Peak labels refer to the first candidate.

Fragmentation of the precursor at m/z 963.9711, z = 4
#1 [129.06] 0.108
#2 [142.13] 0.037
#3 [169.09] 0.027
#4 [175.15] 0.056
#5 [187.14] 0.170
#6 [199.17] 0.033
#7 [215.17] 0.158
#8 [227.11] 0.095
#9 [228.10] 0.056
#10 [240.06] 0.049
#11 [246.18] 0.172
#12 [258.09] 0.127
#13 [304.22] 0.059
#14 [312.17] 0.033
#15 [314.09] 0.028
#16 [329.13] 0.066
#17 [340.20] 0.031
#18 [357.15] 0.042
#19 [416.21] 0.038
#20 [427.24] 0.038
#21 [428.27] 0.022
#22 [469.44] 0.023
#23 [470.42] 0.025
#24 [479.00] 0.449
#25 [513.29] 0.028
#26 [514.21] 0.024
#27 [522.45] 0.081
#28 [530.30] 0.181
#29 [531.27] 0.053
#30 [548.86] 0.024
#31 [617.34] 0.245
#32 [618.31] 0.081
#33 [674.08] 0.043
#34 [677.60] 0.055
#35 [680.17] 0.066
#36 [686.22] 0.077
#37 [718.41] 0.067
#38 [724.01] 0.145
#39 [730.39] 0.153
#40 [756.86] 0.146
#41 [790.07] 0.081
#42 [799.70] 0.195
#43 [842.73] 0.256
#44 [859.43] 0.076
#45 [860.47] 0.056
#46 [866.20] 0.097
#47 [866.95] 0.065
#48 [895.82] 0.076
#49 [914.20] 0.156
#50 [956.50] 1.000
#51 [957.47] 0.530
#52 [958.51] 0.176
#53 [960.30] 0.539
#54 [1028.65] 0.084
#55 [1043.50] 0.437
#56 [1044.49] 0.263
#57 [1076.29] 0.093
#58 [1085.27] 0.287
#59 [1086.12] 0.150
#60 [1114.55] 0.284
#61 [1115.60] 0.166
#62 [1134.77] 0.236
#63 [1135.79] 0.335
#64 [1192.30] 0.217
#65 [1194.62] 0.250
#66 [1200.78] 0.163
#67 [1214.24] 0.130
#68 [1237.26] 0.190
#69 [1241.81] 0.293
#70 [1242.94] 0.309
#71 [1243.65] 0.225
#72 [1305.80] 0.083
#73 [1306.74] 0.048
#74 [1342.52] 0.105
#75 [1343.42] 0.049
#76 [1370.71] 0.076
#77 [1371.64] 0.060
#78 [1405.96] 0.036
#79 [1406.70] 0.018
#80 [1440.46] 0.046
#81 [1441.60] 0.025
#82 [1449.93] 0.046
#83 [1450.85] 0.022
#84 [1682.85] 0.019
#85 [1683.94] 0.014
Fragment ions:
175.15: y1
304.22: y2
530.30: y4
617.34: y5
730.39: y6
859.43: y7
956.50: y8
479.00: y8(2+)
1043.50: y9
522.45: y9(2+)
1114.55: y10
1243.65: y11
215.17: b2
312.17: b3
1085.27: b21(2+)
724.01: b21(3+)
1135.79: b22(2+)
1192.30: b23(2+)
1241.81: b24(2+)
1305.80: b25(2+)
1405.96: b27(2+)
416.21: y3-NH3
513.29: y4-NH3
1076.29: b21-H2O(2+)
187.14: a2
531.27: y4+i
618.31: y5+i
957.47: y8+i
1044.49: y9+i
1115.60: y10+i
Shortlist:
1. ITPAEETPRTSEAGPDKETASTLVQEASPELSPEER - 99%
Modifications: none | Mass error: +0.1 ppm | Backbone bonds with an ion: 16 of 35 | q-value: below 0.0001 | From protein: Cholesin (Chlsn, Q9CXL3) | Residues: 21-56 | Neutral mass: 3851.855 Da

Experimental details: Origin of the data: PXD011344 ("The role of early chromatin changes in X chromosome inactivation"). The analysed material came from Mus musculus. The sample: strain: TX1072 female embryonic stem cell line or derived clone; material: embryonic stem cell nuclear extract; extract: anti-FLAG immunoprecipitation, on-bead digest. Enzyme: trypsin. Tandem mass spectra were obtained on Orbitrap Fusion by means of HCD fragmentation. Fragments were measured at unit resolution, so match them within 0.5 m/z.